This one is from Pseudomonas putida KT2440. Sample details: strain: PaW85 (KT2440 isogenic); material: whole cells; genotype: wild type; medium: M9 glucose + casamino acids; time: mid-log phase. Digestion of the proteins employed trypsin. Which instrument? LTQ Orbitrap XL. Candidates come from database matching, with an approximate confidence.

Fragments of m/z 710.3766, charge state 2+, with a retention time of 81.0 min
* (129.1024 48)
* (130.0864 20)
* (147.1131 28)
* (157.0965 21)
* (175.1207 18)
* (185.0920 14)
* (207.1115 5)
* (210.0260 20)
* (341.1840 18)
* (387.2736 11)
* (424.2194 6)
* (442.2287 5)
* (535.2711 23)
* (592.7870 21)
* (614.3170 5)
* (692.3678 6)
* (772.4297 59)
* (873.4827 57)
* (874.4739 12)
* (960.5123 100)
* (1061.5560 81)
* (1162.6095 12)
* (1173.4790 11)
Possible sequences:
  VGTTTSTGNVDLVR [99%]
Mods: none | Monoisotopic mass: 1418.7365 Da | Precursor error: +1.5 ppm | Bonds covered: 8 of 13 | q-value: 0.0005 | From protein: Alcohol dehydrogenase, zinc-containing (PP_2988, Q88IL1) | Protein positions: 178-191 | Order taken from the database: V1-G2, G8-D11, L12-V13
Marked peaks: 129.10 (a2), 157.10 (b2), 175.12 (y1), 341.18 (b4-H2O), 387.27 (y3), 442.23 (b5-H2O), 772.43 (y7), 873.48 (y8), 960.51 (y9), 1061.56 (y10), 1162.61 (y11)